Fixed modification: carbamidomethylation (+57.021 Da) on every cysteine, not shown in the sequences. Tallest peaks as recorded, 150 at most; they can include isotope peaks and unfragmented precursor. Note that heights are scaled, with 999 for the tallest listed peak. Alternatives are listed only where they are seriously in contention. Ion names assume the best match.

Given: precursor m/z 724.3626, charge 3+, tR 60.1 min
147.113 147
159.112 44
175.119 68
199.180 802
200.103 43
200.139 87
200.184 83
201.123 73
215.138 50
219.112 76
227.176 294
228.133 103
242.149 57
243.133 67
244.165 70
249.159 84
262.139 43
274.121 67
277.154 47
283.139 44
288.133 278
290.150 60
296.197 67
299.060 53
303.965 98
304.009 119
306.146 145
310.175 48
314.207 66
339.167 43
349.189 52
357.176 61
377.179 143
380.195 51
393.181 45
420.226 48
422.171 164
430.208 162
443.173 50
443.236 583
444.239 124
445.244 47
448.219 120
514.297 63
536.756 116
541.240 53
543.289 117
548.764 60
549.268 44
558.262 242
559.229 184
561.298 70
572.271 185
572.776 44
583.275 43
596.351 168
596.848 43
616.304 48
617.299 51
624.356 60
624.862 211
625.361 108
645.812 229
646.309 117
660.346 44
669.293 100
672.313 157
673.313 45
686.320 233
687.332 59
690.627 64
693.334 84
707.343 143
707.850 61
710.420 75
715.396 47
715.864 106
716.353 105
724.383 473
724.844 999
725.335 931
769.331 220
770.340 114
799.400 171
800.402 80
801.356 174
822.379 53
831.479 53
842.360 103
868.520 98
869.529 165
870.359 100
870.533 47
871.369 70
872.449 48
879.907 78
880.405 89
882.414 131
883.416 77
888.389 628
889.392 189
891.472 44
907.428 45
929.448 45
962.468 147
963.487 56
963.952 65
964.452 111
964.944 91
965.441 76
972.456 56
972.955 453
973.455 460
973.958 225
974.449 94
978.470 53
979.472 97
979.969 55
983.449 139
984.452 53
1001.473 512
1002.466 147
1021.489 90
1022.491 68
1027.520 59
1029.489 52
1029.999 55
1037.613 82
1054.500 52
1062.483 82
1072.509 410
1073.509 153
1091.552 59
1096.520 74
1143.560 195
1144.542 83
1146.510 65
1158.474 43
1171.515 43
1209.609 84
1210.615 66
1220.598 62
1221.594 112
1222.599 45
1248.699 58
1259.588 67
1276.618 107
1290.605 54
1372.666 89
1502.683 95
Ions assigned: a2 = 199.180 | y4 = 443.236 | y17 2+ isotope = 973.455 | y17 2+ = 972.955 | b2 = 227.176 | y5 = 558.262 | y6 = 686.320 | y17 2+ 2nd isotope = 973.958 | y7 = 799.400 | y8 = 962.468 | y12 2+ = 707.343 | y4 isotope = 444.239 | y17-NH3 2+ = 964.452 | y11 = 1276.618 | y6-NH3 = 669.293 | b12 = 1372.666 | y15 2+ isotope = 880.405 | b11 = 1209.609 | a2 isotope = 200.184 | y7 isotope = 800.402 | y15 2+ = 879.907 | b10 = 1096.520 | y1 = 175.119 | b3-H2O = 296.197 | y11-NH3 = 1259.588 | b11 isotope = 1210.615 | b3 = 314.207 | y17-H2O 2+ = 963.952 | y12 2+ isotope = 707.850 | int(LQN(deam)) = 357.176 | b10 2+ = 548.764 | y18 2+ isotope = 1029.999 | y5-NH3 = 541.240 | y14 2+ = 822.379 | y18 2+ = 1029.489 | y4 2nd isotope = 445.244 | y16 2+ = 929.448 | b10 2+ isotope = 549.268
Call: LISVDTEHSNIYLQN(deam)GPNR (firm)
PTMs: deamidation on N15
Molecular formula: C93H147N27O33
Intensity explained: 30%
Protein's organism: Bos taurus
Order not shown by the fragments: T6-E7, S9-N10, G16-N18

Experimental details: Biological source: Bos taurus. The sample: material: testes parenchyma. The digestion used trypsin. Spectra were acquired by HCD fragmentation; the instrument was Q Exactive.